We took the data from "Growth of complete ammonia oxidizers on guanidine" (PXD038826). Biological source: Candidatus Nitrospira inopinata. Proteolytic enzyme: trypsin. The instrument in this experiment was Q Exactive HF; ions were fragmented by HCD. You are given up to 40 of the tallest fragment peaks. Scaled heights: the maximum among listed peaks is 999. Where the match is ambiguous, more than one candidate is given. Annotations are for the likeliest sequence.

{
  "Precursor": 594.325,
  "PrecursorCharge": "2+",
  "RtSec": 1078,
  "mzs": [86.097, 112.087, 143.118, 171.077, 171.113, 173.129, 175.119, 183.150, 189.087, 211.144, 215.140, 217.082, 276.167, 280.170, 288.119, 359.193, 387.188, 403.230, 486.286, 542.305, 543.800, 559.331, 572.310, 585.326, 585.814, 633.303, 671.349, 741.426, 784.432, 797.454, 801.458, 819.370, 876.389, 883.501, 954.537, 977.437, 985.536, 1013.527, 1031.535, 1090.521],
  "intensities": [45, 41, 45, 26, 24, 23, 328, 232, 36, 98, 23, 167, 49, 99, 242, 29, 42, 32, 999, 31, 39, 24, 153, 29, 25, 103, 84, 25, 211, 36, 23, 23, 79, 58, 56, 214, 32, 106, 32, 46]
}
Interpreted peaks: 175.119 is y1, 403.230 is y3, 559.331 is y4, 801.458 is y6, 486.286 is y8++, 543.800 is y9++, 217.082 is b2, 288.119 is b3, 387.188 is b4, 1013.527 is b9, 542.305 is y4-NH3, 671.349 is y5-NH3, 784.432 is y6-NH3, 883.501 is y7-NH3, 954.537 is y8-NH3, 189.087 is a2, 359.193 is a4, 985.536 is a9, 585.814 is precursor-NH3++, 143.118 is int(AV-CO), 171.113 is int(AV), 86.097 is immonium L/I, 112.087 is immonium R-NH3
Best match: TDAVLERVER (near certain)
PTMs: none; Chemical formula: C49H86N16O18; Cleavages seen: 7 of 9; Organism: Candidatus Nitrospira; Precursor neutral mass: 1186.635 Da; Residues the ladder does not order: L5-E6, V8-E9